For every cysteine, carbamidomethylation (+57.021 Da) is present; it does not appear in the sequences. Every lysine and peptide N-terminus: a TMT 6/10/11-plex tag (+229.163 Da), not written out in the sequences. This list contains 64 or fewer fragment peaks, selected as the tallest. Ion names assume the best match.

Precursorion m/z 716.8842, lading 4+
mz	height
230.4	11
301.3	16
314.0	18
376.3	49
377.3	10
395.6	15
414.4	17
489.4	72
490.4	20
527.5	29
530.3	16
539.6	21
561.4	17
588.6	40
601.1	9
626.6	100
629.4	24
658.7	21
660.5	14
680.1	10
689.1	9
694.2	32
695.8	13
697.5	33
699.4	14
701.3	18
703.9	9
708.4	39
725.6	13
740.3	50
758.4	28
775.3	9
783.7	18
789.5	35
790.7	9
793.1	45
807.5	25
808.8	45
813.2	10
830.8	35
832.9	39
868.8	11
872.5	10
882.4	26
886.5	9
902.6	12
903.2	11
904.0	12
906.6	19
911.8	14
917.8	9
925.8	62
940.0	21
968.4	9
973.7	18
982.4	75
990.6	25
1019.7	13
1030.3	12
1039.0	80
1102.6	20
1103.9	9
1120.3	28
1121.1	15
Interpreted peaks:
m/z 376.3: y1 +K
m/z 489.4: y2 +L
m/z 314.0: y3^2+ +H
m/z 789.5: y4 +Y
m/z 902.6: y5 +I
m/z 740.3: y9^2+
m/z 808.8: y10^2+ +H
m/z 588.6: y11^3+ +F
m/z 530.3: b3 +SVN
m/z 629.4: b4 +V
m/z 758.4: b5 +E
m/z 886.5: b6 +Q
m/z 1102.6: b8 +TD
m/z 694.2: b10^2+ +FH
m/z 832.9: b12^2+ +YN
m/z 925.8: b13^2+ +W
m/z 982.4: b14^2+ +L
m/z 1120.3: b16^2+ +IY
m/z 793.1: b17^3+ +H
m/z 830.8: b18^3+ +L
m/z 626.6: y3 or y12^3+
m/z 377.3: y1 iso1
m/z 490.4: y2 iso1
m/z 790.7: y4 iso1
Peptide call: SVNVEQTDFHYNWLIYHLK
Confidence: 0.99
Calculated mass: 2863.5063 Da; Error: +0.5 ppm; Bonds covered: 14 of 18; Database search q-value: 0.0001; Measured neutral mass: 2863.508 Da

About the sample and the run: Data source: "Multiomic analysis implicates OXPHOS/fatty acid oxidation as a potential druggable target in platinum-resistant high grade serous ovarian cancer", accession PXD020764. Species of origin: Homo sapiens. Sample conditions: material: cells; health: high grade serous ovarian cancer; extract: acetyl-lysine peptide enrichment (acetylome); multiplexed conditions: cell line pairs (platinum-sensitive and resistant), carboplatin 8 h, 24 h or vehicle, plus bridge channel. Digestion of the proteins employed trypsin. Instrument: Orbitrap Fusion; fragmentation: CID. Fragment m/z values are accurate only to about 0.5.